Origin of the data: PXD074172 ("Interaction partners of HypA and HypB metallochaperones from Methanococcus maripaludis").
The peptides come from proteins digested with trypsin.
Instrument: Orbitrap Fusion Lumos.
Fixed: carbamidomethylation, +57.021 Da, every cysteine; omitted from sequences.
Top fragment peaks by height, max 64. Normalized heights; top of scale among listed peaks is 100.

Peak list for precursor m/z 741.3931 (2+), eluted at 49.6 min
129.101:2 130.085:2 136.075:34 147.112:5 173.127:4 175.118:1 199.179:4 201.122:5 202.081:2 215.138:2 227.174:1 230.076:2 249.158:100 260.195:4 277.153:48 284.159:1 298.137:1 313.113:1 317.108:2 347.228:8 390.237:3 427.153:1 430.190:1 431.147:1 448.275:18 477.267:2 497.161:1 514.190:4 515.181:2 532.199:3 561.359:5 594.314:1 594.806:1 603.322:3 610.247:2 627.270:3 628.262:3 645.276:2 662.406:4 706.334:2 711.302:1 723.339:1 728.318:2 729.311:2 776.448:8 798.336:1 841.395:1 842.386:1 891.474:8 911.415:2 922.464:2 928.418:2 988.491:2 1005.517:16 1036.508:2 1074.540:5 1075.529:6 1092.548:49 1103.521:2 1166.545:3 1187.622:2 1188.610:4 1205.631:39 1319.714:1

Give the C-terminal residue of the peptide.
Residue: lysine (K).

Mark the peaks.
m/z 147.112: y1
m/z 260.195: y2
m/z 347.228: y3
m/z 448.275: y4
m/z 561.359: y5
m/z 662.406: y6
m/z 776.448: y7
m/z 891.474: y8
m/z 1005.517: y9
m/z 1092.548: y10
m/z 1205.631: y11
m/z 603.322: y11++
m/z 277.153: b2
m/z 390.237: b3
m/z 477.267: b4
m/z 706.334: b6
m/z 129.101: y1-H2O
m/z 130.085: y1-NH3
m/z 988.491: y9-NH3
m/z 1074.540: y10-H2O
m/z 1075.529: y10-NH3
m/z 1187.622: y11-H2O
m/z 1188.610: y11-NH3
m/z 594.314: y11-H2O++
m/z 594.806: y11-NH3++
m/z 249.158: a2
m/z 173.127: internal IS-CO
m/z 199.179: internal II-CO
m/z 201.122: internal IS
m/z 202.081: internal SN
m/z 215.138: internal TI
m/z 227.174: internal II
m/z 230.076: internal ND
m/z 317.108: internal SND
m/z 430.190: internal ISND
m/z 431.147: internal SNDN
m/z 136.075: immonium Y

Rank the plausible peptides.
YIISNDNTITSLK
ID confidence: 99%
Competing matches: none found

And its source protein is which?
histidine kinase (HNP89_000428, A0A7J9NYW2), residues 73 to 85; it is shared, with other genes numbering 4.

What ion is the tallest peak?
The m/z 249.158 peak is a2, meaning the first 2 residues (YI), charge 1+, minus CO.